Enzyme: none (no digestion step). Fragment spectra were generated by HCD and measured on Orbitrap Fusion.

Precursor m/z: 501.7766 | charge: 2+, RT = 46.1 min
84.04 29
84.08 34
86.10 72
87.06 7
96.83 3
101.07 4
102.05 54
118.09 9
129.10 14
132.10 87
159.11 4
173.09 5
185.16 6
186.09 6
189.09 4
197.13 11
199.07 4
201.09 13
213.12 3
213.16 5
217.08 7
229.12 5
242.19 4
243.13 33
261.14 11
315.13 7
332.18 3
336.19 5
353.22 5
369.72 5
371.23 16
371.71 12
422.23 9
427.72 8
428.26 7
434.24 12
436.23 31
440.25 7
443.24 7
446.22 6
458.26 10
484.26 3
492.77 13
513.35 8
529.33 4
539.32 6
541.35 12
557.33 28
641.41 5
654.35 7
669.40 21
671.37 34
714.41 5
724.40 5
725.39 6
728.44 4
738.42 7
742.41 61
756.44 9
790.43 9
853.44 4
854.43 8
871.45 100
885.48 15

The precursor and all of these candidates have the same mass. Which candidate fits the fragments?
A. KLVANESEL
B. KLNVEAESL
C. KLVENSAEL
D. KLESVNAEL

Which one? D, KLESVNAEL.

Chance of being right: 99%
Peak annotations: 84.04 -> imm(E-H2O); 84.08 -> imm(K-NH3); 86.10 -> imm(L/I); 87.06 -> imm(N); 102.05 -> imm(E); 132.10 -> y1+; 173.09 -> internal-AE-CO; 186.09 -> internal-NA; 189.09 -> internal-ES-CO; 199.07 -> internal-ES-H2O; 201.09 -> internal-AE; 217.08 -> internal-ES; 242.19 -> b2+; 243.13 -> y2-H2O+; 261.14 -> y2+; 315.13 -> internal-NAE; 332.18 -> y3+; 336.19 -> b6++; 353.22 -> b3-H2O+; 371.23 -> b3+; 371.71 -> b7++; 427.72 -> b8-NH3++; 436.23 -> b8++; 440.25 -> b4-H2O+; 446.22 -> y4+; 458.26 -> b4+; 492.77 -> p-H2O++; 529.33 -> a5+; 539.32 -> b5-H2O+; 557.33 -> b5+; 654.35 -> b6-NH3+; 671.37 -> b6+; 714.41 -> a7+; 724.40 -> b7-H2O+; 725.39 -> b7-NH3+; 742.41 -> b7+; 853.44 -> b8-H2O+; 854.43 -> b8-NH3+; 871.45 -> b8+